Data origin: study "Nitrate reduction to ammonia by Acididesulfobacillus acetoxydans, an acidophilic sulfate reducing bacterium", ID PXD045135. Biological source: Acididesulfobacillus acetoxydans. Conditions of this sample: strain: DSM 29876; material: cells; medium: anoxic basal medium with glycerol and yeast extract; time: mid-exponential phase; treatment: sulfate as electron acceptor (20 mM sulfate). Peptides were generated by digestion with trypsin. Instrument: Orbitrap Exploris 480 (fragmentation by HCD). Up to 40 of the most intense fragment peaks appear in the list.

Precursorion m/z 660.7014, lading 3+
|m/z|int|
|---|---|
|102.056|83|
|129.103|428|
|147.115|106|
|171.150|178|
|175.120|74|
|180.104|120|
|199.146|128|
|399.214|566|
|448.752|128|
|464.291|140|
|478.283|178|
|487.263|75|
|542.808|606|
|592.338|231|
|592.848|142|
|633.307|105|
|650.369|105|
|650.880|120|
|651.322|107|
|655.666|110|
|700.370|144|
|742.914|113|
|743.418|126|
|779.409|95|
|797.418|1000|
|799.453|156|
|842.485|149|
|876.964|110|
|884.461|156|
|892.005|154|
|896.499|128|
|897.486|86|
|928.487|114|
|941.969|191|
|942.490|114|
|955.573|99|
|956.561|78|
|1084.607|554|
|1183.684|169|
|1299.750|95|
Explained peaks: [(147.115, "y1 +K"), (700.370, "y6"), (797.418, "y7 +P"), (399.214, "y7²⁺"), (896.499, "y8 +V"), (448.752, "y8²⁺"), (876.964, "y15²⁺"), (842.485, "b7"), (955.573, "b8 +L"), (478.283, "b8²⁺"), (1084.607, "b9 +E"), (542.808, "b9²⁺"), (1183.684, "b10 +V"), (592.338, "b10²⁺"), (129.103, "y1-H2O"), (779.409, "y7-H2O"), (102.056, "Imm-E")]
Sequence: VKERLSELEVPSHETVK
Probability: 90%
PTMs: none
Theoretical neutral mass: 1979.0688 Da
Precursor mass error: +6.9 ppm
Matched intensity: 63%
Backbone bonds with an ion: 7 of 16
Protein match: Polyhydroxyalkanoate synthesis regulator (DEACI_0844, A0A8S0WEJ7)
Location: 71-87
Species: Acididesulfobacillus acetoxydans
Neutral mass: 1979.082 Da
Stretches of unproven order: V1-K2, E3-E7, S12-V16